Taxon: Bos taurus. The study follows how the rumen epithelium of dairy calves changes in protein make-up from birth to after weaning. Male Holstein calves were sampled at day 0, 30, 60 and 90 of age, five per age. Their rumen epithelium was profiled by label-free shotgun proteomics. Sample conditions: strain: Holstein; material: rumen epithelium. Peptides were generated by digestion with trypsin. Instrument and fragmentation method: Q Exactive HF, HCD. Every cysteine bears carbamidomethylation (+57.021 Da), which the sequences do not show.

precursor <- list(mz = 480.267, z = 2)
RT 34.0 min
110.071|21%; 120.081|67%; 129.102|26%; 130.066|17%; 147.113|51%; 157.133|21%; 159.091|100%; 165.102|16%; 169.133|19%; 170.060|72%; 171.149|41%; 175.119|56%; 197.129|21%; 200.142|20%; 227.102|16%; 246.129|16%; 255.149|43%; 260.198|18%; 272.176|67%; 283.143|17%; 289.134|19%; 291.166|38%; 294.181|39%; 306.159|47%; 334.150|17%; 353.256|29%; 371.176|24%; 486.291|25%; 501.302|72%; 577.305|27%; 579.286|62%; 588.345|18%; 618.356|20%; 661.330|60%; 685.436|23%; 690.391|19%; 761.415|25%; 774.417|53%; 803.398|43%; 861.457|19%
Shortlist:
1) KGLCLSPGK	98%
Modified residues: only the fixed ones; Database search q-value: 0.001; Species: Bos taurus; Precursor neutral mass: 958.519 Da; Order not fixed by the main ion series: K1-G2, L5-G8
Matched peaks:
  501.302 y5
  661.330 y6
  774.417 y7
  147.113 y1
  129.102 y1-H2O